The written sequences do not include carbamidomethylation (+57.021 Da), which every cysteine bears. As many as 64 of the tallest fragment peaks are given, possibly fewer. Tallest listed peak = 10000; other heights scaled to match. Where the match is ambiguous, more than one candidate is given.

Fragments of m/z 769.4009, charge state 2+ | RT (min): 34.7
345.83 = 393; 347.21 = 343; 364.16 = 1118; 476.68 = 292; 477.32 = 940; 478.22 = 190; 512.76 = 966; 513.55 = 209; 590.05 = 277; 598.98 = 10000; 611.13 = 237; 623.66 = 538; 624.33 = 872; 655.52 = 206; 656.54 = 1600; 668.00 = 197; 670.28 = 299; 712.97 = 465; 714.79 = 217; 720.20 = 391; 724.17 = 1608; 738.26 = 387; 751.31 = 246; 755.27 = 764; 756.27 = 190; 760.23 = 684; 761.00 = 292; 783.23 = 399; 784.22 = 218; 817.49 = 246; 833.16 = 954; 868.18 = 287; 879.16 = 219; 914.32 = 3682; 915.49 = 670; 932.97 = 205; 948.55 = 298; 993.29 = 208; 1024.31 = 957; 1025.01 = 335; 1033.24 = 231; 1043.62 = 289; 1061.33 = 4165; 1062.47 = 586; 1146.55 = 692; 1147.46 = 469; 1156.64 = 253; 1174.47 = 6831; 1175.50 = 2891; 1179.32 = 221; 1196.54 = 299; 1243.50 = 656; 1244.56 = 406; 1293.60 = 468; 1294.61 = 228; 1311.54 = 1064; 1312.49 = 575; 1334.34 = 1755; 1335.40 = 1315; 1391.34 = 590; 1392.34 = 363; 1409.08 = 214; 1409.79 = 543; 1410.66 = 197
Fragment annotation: 364.16 (y3), 477.32 (y4), 624.33 (y5), 868.18 (y7), 1024.31 (y8), 512.76 (y8^2), 1196.54 (y10), 598.98 (y10^2), 1311.54 (y11), 656.54 (y11^2), 670.28 (b6), 783.23 (b7), 914.32 (b8), 1061.33 (b9), 1174.47 (b10), 1334.34 (b11), 1391.34 (b12), 738.26 (y6-17), 1179.32 (y10-17), 1293.60 (y11-18), 1146.55 (a10), 760.23 (prec-18^2), 478.22 (y4 iso1), 784.22 (b7 iso1), 915.49 (b8 iso1), 1062.47 (b9 iso1), 1175.50 (b10 iso1), 1294.61 (y11-18 iso1), 1312.49 (y11 iso1), 1335.40 (b11 iso1), 1392.34 (b12 iso1)
Leading candidate: IIDGDRIMFICGK
Estimated probability: 99%
Other possibilities: -
Mods: only the fixed ones
Error: +5.2 ppm
Matched intensity: 78%
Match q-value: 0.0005
Organism: Trichococcus patagoniensis
Precursor neutral mass: 1536.787 Da

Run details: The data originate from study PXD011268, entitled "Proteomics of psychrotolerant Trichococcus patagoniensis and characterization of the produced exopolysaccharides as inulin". Sample organism: Trichococcus patagoniensis. Experimental condition: strain: DSM 18806T; material: cells; treatment: growth at 30 °C; extract: French press lysate, in-gel tryptic digest; fraction: gel slice b. The digestion used trypsin. Acquired on LTQ Orbitrap with CID. Fragment m/z values are accurate only to about 0.5.